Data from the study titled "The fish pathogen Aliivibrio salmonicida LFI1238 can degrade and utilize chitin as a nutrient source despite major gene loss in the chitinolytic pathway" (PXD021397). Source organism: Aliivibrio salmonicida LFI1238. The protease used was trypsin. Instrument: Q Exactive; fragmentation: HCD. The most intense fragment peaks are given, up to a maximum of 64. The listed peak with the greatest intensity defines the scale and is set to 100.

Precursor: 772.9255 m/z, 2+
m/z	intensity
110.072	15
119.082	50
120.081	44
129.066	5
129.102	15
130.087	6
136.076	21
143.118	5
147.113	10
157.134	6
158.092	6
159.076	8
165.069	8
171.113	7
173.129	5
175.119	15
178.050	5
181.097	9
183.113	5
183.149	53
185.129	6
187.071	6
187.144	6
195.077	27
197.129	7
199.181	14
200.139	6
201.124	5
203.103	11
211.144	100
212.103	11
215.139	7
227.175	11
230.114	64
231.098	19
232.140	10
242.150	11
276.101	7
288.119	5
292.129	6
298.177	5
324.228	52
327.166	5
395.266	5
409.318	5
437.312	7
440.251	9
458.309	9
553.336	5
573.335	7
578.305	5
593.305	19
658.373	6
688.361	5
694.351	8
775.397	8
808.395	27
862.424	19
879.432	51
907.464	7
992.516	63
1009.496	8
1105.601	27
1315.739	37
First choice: TQPLIIANTPFSSR (0.99)
Formula: C69H113N19O21
Calculated monoisotopic mass: 1543.8358 Da
Precursor error: +0.4 ppm
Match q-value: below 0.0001
Protein's organism: Aliivibrio salmonicida
Order not fixed by the main ion series: T1-Q2, P10-S13
Peak identities: 230.114 -> b2; 992.516 -> y9; 324.228 -> internal PLI; 879.432 -> y8; 120.081 -> immonium F; 1315.739 -> y12; 1105.601 -> y10; 808.395 -> y7; 593.305 -> y5; 175.119 -> y1; 212.103 -> b2-H2O; 440.251 -> b4; 694.351 -> y6; 437.312 -> internal PLII; 158.092 -> y1-NH3; 658.373 -> y12 2+; 327.166 -> b3; 553.336 -> b5